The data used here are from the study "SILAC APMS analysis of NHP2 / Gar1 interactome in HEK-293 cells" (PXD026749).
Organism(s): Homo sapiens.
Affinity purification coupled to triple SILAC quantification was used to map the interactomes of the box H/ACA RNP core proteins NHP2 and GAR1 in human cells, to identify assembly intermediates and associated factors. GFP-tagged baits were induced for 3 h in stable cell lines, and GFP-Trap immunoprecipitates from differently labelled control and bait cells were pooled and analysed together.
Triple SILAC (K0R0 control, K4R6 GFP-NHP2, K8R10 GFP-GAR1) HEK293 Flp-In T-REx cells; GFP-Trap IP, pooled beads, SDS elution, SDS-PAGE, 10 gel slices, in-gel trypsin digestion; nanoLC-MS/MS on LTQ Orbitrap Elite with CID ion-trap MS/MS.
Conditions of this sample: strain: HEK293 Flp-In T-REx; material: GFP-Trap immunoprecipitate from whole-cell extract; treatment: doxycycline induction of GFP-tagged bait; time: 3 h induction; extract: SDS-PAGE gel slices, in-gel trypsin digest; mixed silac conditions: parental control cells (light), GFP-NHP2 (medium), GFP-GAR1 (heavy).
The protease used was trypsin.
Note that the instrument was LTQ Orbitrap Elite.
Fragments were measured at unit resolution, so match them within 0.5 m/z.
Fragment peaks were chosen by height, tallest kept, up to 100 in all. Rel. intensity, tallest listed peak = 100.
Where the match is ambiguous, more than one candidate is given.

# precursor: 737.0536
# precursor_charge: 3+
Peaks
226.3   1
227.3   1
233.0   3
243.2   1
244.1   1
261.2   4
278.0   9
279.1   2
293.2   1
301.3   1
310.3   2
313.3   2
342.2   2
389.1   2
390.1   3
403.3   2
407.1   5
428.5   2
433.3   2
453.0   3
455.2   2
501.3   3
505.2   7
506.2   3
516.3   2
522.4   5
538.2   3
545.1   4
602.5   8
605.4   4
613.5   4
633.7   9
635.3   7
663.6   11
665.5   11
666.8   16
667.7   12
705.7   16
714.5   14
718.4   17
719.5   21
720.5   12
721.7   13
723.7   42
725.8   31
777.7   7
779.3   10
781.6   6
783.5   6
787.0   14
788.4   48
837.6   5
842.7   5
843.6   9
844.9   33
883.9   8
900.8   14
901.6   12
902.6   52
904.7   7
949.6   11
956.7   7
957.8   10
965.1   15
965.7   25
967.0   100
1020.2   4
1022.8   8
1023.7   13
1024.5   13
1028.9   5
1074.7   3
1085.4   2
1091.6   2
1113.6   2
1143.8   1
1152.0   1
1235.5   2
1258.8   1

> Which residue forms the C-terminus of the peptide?
Lysine, written K.

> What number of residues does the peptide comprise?
Residue count: 19.

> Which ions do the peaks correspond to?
[(904.7, "y8"), (545.1, "y10++"), (602.5, "y11++"), (723.7, "y13++"), (788.4, "y14++"), (844.9, "y15++"), (967.0, "y17++"), (1023.7, "y18++"), (278.0, "b2"), (407.1, "b3"), (522.4, "b4"), (635.3, "b5"), (721.7, "b12++"), (714.5, "y13-H2O++"), (957.8, "y17-H2O++"), (389.1, "b3-H2O"), (390.1, "b3-NH3"), (505.2, "b4-NH3"), (666.8, "y12++ or y6"), (506.2, "b4-NH3 iso1")]

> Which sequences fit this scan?
YNEDLELEDAIHTAILTLK(+8.01)
Match probability: 99%
Other contenders: n/a

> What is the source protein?
Proteasome subunit alpha type-2 (PSMA2, P25787), residues 178 to 196.

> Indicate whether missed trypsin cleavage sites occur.
It has none.

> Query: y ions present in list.
y8, y10, y11, y13, y14, y15, y17 and y18.

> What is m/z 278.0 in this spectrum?
The signal at m/z 278.0 is annotated b2: the first 2 residues (YN), charge 1+.